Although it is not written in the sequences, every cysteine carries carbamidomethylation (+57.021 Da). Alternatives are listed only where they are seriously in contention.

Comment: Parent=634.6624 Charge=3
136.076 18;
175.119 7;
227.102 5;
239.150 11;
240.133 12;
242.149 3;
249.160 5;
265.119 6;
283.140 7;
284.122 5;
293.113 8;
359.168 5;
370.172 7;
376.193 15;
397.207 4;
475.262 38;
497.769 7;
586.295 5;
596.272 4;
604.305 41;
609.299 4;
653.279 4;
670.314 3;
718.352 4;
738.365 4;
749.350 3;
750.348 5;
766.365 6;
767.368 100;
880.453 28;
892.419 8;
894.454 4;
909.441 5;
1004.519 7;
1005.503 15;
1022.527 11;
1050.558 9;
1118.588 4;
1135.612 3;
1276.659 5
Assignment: QKPGQSPEGLIYEVSNR, near certain, 99%
PTMs: none
Cleavages seen: 9 of 16
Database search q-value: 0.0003
Protein: Ig-like domain-containing protein (A0A452TS39)
Residues: 63-79
Fragment assignments:
* 136.076 = Y immonium
* 175.119 = y1
* 227.102 = int PE
* 239.150 = b2-18
* 240.133 = b2-17
* 265.119 = int YE-28
* 283.140 = int PGQ
* 284.122 = int PEG
* 293.113 = int YE
* 359.168 = y3-17
* 370.172 = int PGQS
* 376.193 = y3
* 397.207 = int PEGL
* 475.262 = y4
* 586.295 = y5-18
* 596.272 = int PGQSPE
* 604.305 = y5
* 609.299 = b6-17
* 750.348 = y6-17
* 766.365 = y14-17^2
* 767.368 = y6
* 880.453 = y7
* 892.419 = b9-17
* 909.441 = b9
* 1004.519 = b10-18
* 1005.503 = b10-17
* 1022.527 = b10
* 1050.558 = y9
* 1118.588 = b11-17
* 1135.612 = b11
* 1276.659 = y11

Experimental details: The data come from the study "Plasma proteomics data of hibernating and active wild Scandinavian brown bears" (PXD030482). The sample analysed here came from Ursus arctos arctos. Sample conditions: material: blood plasma (EDTA); extract: 50K MWCO filter permeate. Proteins were subjected to digestion with trypsin. Fragmentation by HCD; spectra measured on Q Exactive HF.